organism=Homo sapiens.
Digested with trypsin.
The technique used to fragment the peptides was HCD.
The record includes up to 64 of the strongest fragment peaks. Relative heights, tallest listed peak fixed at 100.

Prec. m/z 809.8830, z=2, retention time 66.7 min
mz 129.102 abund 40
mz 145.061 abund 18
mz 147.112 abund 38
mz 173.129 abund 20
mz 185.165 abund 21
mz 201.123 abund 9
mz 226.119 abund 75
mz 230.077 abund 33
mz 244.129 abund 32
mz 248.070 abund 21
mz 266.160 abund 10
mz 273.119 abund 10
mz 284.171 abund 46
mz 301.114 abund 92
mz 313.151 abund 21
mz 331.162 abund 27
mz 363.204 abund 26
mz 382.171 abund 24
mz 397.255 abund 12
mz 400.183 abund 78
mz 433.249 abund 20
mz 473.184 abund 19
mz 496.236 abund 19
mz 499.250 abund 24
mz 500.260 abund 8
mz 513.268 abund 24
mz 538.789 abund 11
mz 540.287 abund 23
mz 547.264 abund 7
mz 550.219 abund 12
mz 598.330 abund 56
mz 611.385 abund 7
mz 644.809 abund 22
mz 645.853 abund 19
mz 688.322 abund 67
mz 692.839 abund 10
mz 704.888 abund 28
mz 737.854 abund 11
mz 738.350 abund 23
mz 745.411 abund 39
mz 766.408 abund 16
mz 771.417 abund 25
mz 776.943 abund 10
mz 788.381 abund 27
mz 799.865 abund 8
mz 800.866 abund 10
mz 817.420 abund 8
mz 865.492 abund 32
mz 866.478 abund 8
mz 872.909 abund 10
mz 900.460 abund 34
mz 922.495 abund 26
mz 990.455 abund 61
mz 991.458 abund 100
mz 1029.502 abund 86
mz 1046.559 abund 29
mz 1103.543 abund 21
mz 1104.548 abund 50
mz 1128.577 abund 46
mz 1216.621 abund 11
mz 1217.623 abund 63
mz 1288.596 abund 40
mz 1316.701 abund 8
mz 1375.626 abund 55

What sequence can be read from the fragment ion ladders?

Precursor record: m/z 809.8830 | charge 2+ | neutral mass 1617.751 Da.

Reading the y ions from the C-terminus, with water plus a proton (19.018) as the start:
y1 147.112: +128.094 = K
y2 284.171: +137.059 = H
y3 397.255: +113.084 = L/I
y5 611.385: +214.130 = possibly L/I + T (order not shown)
y6 771.417: +160.032 = C(+57.02)
y7 900.460: +129.043 = E
y8 1029.502: +129.042 = E
y9 1128.577: +99.075 = V
y10 1288.596: +160.019 = C(+57.02)
y11 1375.626: +87.030 = S
From the last y ion to the whole peptide (MH+): 243.13 = possibly D + K, or R + S (order not shown)

b-ion series, N-terminus onward, starting at 1.007 (a proton):
b? 145.061: +144.054 = possibly G + S (order not shown)
b? 244.129: +99.068 = V
b? 331.162: +87.033 = S

Together the steps give [144.054]VSC[Carbamidomethyl]VEEC[Carbamidomethyl][214.130]LHK, with each open stretch written as its mass. I and L are not distinguished.

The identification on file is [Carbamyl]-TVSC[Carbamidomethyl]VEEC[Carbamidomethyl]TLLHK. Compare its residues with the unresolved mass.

- [Carbamyl]-T: calculated 144.053, observed 144.054
- TL: calculated 214.132, observed 214.130
Calculated mass 1617.749 Da; observed 1617.751 Da.

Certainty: 0.99
Peak assignments: y1 (147.112), y2 (284.171), y3 (397.255), y5 (611.385), y6 (771.417), y7 (900.460), y8 (1029.502), y9 (1128.577), y10 (1288.596), y10++ (644.809), y11 (1375.626), y11++ (688.322), y12++ (737.854), b1 (145.061), b2 (244.129), b3 (331.162), y1-H2O (129.102), y2-H2O (266.160), b2-H2O (226.119), b3-H2O (313.151), b4-H2O (473.184)